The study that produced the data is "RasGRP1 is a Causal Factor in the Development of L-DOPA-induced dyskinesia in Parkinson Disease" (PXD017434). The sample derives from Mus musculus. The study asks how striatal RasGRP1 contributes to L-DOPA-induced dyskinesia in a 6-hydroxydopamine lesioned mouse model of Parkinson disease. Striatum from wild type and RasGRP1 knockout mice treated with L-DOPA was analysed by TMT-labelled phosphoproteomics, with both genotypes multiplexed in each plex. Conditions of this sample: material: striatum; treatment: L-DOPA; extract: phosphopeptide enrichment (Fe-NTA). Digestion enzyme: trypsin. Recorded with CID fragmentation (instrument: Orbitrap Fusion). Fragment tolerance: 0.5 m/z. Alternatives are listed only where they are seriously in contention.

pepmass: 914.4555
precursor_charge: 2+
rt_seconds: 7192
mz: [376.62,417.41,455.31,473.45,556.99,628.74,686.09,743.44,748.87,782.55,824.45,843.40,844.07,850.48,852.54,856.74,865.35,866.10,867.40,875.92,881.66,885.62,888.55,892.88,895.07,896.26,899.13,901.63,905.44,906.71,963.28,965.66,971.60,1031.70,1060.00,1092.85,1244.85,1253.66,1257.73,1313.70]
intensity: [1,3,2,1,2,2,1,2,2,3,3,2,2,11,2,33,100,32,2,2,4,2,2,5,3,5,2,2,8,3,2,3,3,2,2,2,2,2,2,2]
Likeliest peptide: [TMT6plex]-NENVATLSVSS[Phospho]LER
Certainty: 0.55
Could also be: [TMT6plex]-NENVATLS[Phospho]VSSLER, 0.20; [TMT6plex]-NENVATLSVS[Phospho]SLER, 0.10
These differ only in where the modification sits.
Organism: Mus musculus
Peak assignments for the leading candidate:
- 417.41: y3
- 865.35: precursor-H3PO4++
- 905.44: precursor-H2O++
- 971.60: b7
- 1244.85: b10
- 1257.73: y12-H3PO4
- 1313.70: b11-H3PO4